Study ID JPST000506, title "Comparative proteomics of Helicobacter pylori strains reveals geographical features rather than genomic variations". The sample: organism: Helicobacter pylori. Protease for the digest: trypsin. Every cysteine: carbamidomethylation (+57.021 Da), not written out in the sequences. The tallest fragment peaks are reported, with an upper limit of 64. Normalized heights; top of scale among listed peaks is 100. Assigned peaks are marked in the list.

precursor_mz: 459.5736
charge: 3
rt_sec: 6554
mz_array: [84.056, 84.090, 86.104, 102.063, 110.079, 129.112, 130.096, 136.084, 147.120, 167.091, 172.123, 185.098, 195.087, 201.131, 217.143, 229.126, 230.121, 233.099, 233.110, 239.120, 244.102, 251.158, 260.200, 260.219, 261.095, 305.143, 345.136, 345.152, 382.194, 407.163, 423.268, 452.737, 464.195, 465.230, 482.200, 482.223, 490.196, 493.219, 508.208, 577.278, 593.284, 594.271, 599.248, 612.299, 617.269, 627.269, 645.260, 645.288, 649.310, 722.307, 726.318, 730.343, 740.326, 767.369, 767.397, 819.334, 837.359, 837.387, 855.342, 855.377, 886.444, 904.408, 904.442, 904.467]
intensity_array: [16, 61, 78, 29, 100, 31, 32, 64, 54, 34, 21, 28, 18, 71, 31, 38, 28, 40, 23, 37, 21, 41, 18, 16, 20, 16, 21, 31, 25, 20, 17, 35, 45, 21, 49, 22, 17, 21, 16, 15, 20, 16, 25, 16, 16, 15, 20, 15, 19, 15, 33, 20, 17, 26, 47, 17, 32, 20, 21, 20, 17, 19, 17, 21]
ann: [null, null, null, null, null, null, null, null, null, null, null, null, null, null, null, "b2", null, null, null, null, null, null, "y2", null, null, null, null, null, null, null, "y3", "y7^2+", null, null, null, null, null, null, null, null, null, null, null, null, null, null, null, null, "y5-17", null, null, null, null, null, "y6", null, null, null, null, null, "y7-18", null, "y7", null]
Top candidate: VEMIHTQDYIK, fairly high, 90%
Modifications: none | Molecular formula: C61H97N15O19S | Calculated mass: 1375.6806 Da | Matched intensity: 11% | Bonds covered: 5 of 10 | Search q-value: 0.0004 | Protein: Phosphate acyltransferase (plsX, O24993) | Protein positions: 53-63 | Organism: Helicobacter pylori | Precursor neutral mass: 1375.699 Da | Order not shown by the fragments: V1-E2, M3-I4, T6-D8, I10-K11